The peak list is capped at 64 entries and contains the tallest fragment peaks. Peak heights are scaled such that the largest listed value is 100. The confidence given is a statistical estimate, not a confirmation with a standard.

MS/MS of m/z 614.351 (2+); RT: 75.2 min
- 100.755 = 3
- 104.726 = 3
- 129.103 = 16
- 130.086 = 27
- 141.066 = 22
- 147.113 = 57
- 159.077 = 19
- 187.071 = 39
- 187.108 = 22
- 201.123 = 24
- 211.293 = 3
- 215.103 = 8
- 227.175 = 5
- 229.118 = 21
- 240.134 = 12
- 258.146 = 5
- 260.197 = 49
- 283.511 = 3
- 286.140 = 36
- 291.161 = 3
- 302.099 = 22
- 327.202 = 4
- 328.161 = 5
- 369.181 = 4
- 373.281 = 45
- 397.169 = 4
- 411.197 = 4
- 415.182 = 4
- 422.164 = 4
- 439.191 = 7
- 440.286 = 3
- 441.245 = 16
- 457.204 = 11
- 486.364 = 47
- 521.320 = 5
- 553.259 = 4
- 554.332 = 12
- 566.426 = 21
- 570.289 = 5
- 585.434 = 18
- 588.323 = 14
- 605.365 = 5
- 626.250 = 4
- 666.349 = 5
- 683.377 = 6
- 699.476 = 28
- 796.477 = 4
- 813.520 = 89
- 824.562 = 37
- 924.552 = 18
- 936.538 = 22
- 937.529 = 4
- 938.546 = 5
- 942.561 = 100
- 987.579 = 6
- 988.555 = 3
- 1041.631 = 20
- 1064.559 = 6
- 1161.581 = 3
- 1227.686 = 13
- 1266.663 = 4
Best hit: ADVENNVLLIK
How sure: high, 99%
Modifications: none
Chemical formula: C54H94N14O18
Calculated mass: 1226.6871 Da
Bond coverage: 9 of 10
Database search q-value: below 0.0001
Protein match: Large ribosomal subunit protein uL3 (rplC, A0A3Q8CWZ4)
Observed mass: 1226.687 Da
Peaks accounted for:
- 100.755 = 3 = unassigned
- 104.726 = 3 = unassigned
- 129.103 = 16 = y1-H2O
- 130.086 = 27 = y1-NH3
- 141.066 = 22 = unassigned
- 147.113 = 57 = y1
- 159.077 = 19 = a2
- 187.071 = 39 = b2
- 187.108 = 22 = DV-CO internal
- 201.123 = 24 = VE-CO internal
- 211.293 = 3 = unassigned
- 215.103 = 8 = DV internal
- 227.175 = 5 = LL internal
- 229.118 = 21 = VE internal
- 240.134 = 12 = unassigned
- 258.146 = 5 = a3
- 260.197 = 49 = y2
- 283.511 = 3 = unassigned
- 286.140 = 36 = b3
- 291.161 = 3 = unassigned
- 302.099 = 22 = unassigned
- 327.202 = 4 = NVL internal
- 328.161 = 5 = NNV internal
- 369.181 = 4 = unassigned
- 373.281 = 45 = y3
- 397.169 = 4 = b4-H2O
- 411.197 = 4 = unassigned
- 415.182 = 4 = b4
- 422.164 = 4 = unassigned
- 439.191 = 7 = unassigned
- 440.286 = 3 = NVLL internal
- 441.245 = 16 = NNVL internal
- 457.204 = 11 = VENN internal
- 486.364 = 47 = y4
- 521.320 = 5 = y9++
- 553.259 = 4 = unassigned
- 554.332 = 12 = unassigned
- 566.426 = 21 = unassigned
- 570.289 = 5 = unassigned
- 585.434 = 18 = y5
- 588.323 = 14 = unassigned
- 605.365 = 5 = unassigned
- 626.250 = 4 = unassigned
- 666.349 = 5 = unassigned
- 683.377 = 6 = unassigned
- 699.476 = 28 = y6
- 796.477 = 4 = unassigned
- 813.520 = 89 = y7
- 824.562 = 37 = unassigned
- 924.552 = 18 = y8-H2O
- 936.538 = 22 = unassigned
- 937.529 = 4 = unassigned
- 938.546 = 5 = unassigned
- 942.561 = 100 = y8
- 987.579 = 6 = unassigned
- 988.555 = 3 = unassigned
- 1041.631 = 20 = y9
- 1064.559 = 6 = b10-NH3
- 1161.581 = 3 = unassigned
- 1227.686 = 13 = unassigned
- 1266.663 = 4 = unassigned

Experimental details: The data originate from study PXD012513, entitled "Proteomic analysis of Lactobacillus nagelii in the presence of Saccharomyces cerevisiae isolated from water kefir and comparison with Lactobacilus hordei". Recorded for this sample: organism: Liquorilactobacillus hordei; strain: TMW 1.1822; material: whole culture cells; treatment: none (single culture); time: 10 hour; medium: water kefir medium. Proteins were subjected to digestion with trypsin. Fragment spectra were generated by HCD and measured on Q Exactive HF.